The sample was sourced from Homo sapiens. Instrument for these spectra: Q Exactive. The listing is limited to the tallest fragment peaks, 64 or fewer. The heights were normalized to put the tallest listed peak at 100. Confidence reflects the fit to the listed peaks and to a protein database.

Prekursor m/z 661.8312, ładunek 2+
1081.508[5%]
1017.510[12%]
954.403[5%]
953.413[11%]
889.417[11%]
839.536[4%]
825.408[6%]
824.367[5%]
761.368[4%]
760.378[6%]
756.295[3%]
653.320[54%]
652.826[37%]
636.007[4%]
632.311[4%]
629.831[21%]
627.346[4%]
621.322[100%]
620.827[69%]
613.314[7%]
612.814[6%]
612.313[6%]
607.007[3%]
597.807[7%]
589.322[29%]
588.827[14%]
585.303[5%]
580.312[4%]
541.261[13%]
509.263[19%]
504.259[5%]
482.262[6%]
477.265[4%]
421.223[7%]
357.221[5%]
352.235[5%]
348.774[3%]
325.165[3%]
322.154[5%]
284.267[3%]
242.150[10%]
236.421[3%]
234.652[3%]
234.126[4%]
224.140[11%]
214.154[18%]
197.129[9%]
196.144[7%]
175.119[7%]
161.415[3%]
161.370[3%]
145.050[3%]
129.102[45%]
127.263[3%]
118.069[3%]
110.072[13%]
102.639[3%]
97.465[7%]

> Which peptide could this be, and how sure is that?
QLKEQQM(+15.99)VM(+15.99)R (very high)

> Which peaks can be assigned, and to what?
175.119 y1, 322.154 y2, 421.223 y3, 824.367 y6, 953.413 y7, 1081.508 y8, 541.261 y8^2, 597.807 y9^2, 242.150 b2, 627.346 b5, 357.221 y3-64, 504.259 y4-64, 632.311 y5-64, 760.378 y6-64, 889.417 y7-64, 1017.510 y8-64, 509.263 y8-64^2, 224.140 b2-18, 352.235 b3-18, 482.262 b4-17, 214.154 a2, 629.831 parent-64^2, 652.826 parent-18^2, 653.320 parent-17^2, 954.403 y7 isotope

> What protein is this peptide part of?
Protein transport protein Sec61 subunit alpha isoform 2 (SEC61A2, Q9H9S3), residues 393 to 402; it is shared, with other genes numbering 1.